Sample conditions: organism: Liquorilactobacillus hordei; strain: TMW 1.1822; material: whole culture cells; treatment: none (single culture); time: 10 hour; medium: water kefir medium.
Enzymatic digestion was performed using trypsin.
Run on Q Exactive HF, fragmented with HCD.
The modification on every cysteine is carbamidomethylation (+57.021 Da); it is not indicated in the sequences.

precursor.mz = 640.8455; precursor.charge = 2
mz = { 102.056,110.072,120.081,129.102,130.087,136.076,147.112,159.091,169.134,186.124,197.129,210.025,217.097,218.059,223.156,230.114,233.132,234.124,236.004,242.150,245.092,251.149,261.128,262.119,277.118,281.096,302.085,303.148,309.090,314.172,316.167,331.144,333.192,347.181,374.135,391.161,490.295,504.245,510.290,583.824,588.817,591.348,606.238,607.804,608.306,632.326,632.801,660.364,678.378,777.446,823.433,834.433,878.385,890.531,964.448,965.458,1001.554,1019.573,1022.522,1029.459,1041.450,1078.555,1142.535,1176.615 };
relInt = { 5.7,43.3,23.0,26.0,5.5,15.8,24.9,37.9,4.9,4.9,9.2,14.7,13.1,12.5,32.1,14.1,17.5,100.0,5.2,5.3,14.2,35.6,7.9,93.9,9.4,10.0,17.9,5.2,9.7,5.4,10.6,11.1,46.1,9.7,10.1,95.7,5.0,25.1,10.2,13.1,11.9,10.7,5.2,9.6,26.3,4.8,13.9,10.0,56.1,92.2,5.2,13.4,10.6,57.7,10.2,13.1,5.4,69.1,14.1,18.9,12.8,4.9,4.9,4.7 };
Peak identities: 147.112 -> y1 | 490.295 -> y5 | 591.348 -> y6 | 678.378 -> y7 | 777.446 -> y8 | 890.531 -> y9 | 1019.573 -> y10 | 510.290 -> y10++ | 583.824 -> y11++ | 262.119 -> b2 | 391.161 -> b3 | 504.245 -> b4 | 129.102 -> y1-H2O | 130.087 -> y1-NH3 | 660.364 -> y7-H2O | 1001.554 -> y10-H2O | 245.092 -> b2-NH3 | 374.135 -> b3-NH3 | 234.124 -> a2 | 632.326 -> p-NH3++ | 277.118 -> internal FE | 102.056 -> immonium E | 120.081 -> immonium F
Suggested sequence: NFEIVSTGGTKK
Probability correct: 99%
Formula: C56H93N15O19
Source protein: Bifunctional purine biosynthesis protein PurH (purH, A0A3Q8CX91)
Organism: Liquorilactobacillus hordei
Measured neutral mass: 1279.676 Da
Order not shown by the fragments: G8-K11